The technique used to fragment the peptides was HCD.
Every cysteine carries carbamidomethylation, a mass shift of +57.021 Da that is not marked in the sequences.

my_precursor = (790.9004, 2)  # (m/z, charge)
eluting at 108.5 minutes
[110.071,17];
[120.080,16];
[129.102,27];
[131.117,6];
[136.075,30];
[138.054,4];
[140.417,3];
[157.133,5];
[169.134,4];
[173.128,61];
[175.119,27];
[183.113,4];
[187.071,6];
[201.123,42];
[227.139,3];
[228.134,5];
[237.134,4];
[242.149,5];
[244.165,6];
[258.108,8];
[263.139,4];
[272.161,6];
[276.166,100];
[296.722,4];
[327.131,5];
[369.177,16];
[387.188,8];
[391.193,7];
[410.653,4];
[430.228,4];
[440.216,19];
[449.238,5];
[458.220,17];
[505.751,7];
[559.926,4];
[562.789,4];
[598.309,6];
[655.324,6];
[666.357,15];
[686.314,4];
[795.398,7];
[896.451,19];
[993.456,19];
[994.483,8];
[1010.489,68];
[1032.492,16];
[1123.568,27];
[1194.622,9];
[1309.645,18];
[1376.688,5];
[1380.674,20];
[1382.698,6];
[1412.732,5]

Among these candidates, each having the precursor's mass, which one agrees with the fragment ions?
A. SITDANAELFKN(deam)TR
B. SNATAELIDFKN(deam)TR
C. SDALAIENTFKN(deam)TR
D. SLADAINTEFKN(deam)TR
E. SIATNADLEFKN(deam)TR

(D)
How many b and y ions match? 6 for A, 4 for B, 10 for C, 17 for D and 10 for E.

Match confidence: 0.99
Matched peaks:
175.119 → y1
276.166 → y2
391.193 → y3
666.357 → y5
795.398 → y6
896.451 → y7
1010.489 → y8
505.751 → y8(2+)
1123.568 → y9
1194.622 → y10
1309.645 → y11
655.324 → y11(2+)
1380.674 → y12
201.123 → b2
272.161 → b3
387.188 → b4
458.220 → b5
993.456 → y8-NH3
183.113 → b2-H2O
369.177 → b4-H2O
440.216 → b5-H2O
173.128 → a2
244.165 → a3
430.228 → a5
187.071 → internal-AD
228.134 → internal-IN
258.108 → internal-ADA
120.080 → imm. F